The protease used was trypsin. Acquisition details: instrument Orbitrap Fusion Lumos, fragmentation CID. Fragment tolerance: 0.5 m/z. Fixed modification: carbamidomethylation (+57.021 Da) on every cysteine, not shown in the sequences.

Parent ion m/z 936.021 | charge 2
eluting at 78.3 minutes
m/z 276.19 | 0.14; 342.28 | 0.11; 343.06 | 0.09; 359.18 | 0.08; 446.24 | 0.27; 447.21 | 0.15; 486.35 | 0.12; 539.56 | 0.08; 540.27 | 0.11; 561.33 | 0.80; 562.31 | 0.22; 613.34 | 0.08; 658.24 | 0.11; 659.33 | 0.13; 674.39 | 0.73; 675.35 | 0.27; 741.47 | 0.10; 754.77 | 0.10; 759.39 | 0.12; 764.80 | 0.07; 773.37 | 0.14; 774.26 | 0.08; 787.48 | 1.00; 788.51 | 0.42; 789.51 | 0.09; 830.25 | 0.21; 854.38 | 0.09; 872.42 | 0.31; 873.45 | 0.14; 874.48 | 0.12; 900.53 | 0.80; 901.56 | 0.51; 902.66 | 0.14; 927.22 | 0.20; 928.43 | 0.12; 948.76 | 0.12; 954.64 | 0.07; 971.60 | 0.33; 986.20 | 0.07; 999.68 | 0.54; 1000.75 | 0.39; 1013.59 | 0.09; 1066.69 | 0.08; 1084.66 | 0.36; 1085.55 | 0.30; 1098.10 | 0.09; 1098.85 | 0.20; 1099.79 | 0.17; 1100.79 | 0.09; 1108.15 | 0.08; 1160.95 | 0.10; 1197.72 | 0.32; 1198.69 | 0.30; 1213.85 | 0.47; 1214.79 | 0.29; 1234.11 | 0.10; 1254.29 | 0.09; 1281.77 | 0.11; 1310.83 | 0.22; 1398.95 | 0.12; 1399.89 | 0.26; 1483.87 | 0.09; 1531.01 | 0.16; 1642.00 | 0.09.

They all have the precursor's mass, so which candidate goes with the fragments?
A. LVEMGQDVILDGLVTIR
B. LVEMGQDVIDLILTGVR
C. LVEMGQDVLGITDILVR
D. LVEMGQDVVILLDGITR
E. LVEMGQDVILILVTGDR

LVEMGQDVVILLDGITR, candidate D. Matched b and y ions stand at 9 for A, 10 for B, 9 for C, 19 for D and 9 for E.

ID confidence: very high, 99%
Matched peaks: 276.19 = y(2) | 342.28 = b(3) | 446.24 = y(4) | 561.33 = y(5) | 562.31 = y(5) iso1 | 658.24 = b(6) | 674.39 = y(6) | 675.35 = y(6) iso1 | 773.37 = b(7) | 774.26 = b(7) iso1 | 787.48 = y(7) | 788.51 = y(7) iso1 | 830.25 = y(15)^2 | 854.38 = b(8)-H2O | 872.42 = b(8) | 873.45 = b(8) iso1 | 900.53 = y(8) | 901.56 = y(8) iso1 | 927.22 = precursor-H2O^2 | 954.64 = b(9)-NH3 | 971.60 = b(9) | 999.68 = y(9) | 1000.75 = y(9) iso1 | 1066.69 = b(10)-H2O | 1084.66 = b(10) | 1085.55 = b(10) iso1 | 1098.85 = y(10) | 1099.79 = y(10) iso1 | 1197.72 = b(11) | 1198.69 = b(11) iso1 | 1213.85 = y(11) | 1214.79 = y(11) iso1 | 1310.83 = b(12) | 1398.95 = y(13) | 1642.00 = y(15)-NH3